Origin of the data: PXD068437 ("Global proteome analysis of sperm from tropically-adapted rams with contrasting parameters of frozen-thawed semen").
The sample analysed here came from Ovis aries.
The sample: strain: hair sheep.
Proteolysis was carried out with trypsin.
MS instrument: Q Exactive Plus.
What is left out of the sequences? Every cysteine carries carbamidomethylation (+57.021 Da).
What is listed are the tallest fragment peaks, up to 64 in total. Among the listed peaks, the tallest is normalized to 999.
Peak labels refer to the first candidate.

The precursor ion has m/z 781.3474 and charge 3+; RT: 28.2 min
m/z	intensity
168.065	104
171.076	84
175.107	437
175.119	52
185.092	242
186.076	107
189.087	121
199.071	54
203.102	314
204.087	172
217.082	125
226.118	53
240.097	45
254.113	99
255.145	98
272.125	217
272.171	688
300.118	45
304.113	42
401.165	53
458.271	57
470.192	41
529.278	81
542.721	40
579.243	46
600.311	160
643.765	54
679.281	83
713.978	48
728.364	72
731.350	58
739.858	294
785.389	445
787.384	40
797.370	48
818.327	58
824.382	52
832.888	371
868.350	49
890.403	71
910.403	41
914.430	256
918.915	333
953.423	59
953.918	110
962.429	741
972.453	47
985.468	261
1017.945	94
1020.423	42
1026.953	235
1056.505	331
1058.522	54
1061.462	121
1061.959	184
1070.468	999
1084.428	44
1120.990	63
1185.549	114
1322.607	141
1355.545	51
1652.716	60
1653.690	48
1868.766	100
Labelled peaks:
- y1 +R, 175.119
- y2 +P, 272.171
- y4 +QE, 529.278
- y5 +A, 600.311
- y6 +Q, 728.364
- y7 +G, 785.389
- y8 +E, 914.430
- y9 +A, 985.468
- y10 +A, 1056.505
- y11 +E, 1185.549
- y12 +H, 1322.607
- y13++ +R, 739.858
- y14++ +D, 797.370
- y15++ +A, 832.888
- y16++ +D, 890.403
- y17++ +G, 918.915
- y18++ +S, 962.429
- y19++ +E, 1026.953
- y20++ +S, 1070.468
- y20+++, 713.978
- y21++ +T, 1120.990
- b2 +TT, 203.102
- b10, 1020.423
- b11++ +H, 579.243
- b12++ +E, 643.765
- b13++ +A, 679.281
- y2-NH3, 255.145
- y13-NH3++, 731.350
- y15-NH3++, 824.382
- y17-NH3++, 910.403
- y18-H2O++, 953.423
- y18-NH3++, 953.918
- y19-H2O++, 1017.945
- y20-H2O++, 1061.462
- y20-NH3++, 1061.959
- b2-H2O, 185.092
- b3-H2O, 272.125
- b4-H2O, 401.165
- a2, 175.107
- internal-TS-H2O, 171.076
- internal-TS, 189.087
- internal-SE-H2O, 199.071
- internal-SE, 217.082
- internal-SES, 304.113
Peptide: TTSESGDADRHEAAEGQAQEPR, probability 99%
PTMs: none
Molecular formula: C91H144N32O41
Precursor error: +1.6 ppm
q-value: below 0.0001
Observed mass: 2341.020 Da
Order not fixed by the main ion series: Q19-E20